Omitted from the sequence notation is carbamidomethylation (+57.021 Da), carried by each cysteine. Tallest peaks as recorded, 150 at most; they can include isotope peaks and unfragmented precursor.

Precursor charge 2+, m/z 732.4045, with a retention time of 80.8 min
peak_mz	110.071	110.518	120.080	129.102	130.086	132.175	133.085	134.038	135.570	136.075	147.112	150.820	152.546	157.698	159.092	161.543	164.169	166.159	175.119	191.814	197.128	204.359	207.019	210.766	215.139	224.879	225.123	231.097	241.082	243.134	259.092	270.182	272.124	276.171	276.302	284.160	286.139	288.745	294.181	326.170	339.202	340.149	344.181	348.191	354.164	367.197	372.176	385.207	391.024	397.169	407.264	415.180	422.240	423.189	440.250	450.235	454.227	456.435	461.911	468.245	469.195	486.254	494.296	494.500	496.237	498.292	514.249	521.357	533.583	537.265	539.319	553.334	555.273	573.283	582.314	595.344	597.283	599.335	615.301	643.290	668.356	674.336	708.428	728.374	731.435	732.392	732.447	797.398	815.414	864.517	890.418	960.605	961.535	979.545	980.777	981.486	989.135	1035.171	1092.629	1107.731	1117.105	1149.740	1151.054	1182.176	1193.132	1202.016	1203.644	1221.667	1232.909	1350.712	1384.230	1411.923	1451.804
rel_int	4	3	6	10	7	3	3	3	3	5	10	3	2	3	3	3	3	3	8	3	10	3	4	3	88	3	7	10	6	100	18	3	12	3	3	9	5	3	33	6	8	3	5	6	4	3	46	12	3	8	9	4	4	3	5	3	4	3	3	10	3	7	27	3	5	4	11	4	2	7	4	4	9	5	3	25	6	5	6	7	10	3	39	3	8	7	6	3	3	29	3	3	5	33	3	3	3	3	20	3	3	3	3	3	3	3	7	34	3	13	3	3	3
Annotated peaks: {"120.080": "F immonium", "129.102": "y1-H2O", "130.086": "y1-NH3", "147.112": "y1", "215.139": "a2", "225.123": "b2-H2O", "231.097": "internal EE-CO", "241.082": "internal EE-H2O", "243.134": "b2", "259.092": "internal EE", "270.182": "internal GVL", "272.124": "internal DGV", "276.171": "y2-H2O", "286.139": "internal LDG", "294.181": "y2", "344.181": "a3", "348.191": "internal SIF", "354.164": "b3-H2O", "372.176": "b3", "385.207": "internal LDGV", "407.264": "y3", "415.180": "internal ELDG", "494.296": "y4", "595.344": "y5", "708.428": "y6", "864.517": "y8", "961.535": "y9-H2O", "979.545": "y9", "1092.629": "y10", "1221.667": "y11", "1350.712": "y12"}
Candidates:
1. IEELDGVLTSIFK, probability 99%
Mods: none
Explained intensity: 64%
Backbone bonds with an ion: 11 of 12
From protein: B-cell scaffold protein with ankyrin repeats (BANK1, Q8NDB2)
Location: 304-316
Organism: Homo sapiens
Precursor neutral mass: 1462.794 Da
Residues the ladder does not order: G6-V7

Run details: Material from Homo sapiens was analysed. Recorded for this sample: clinical group: histologically normal; time: adult; material: B cells; extract: basic reversed-phase peptide fractionation; method: basic reversed-phase fractionation, LTQ Orbitrap Elite; fraction: 02. MS2 fragmentation method: HCD.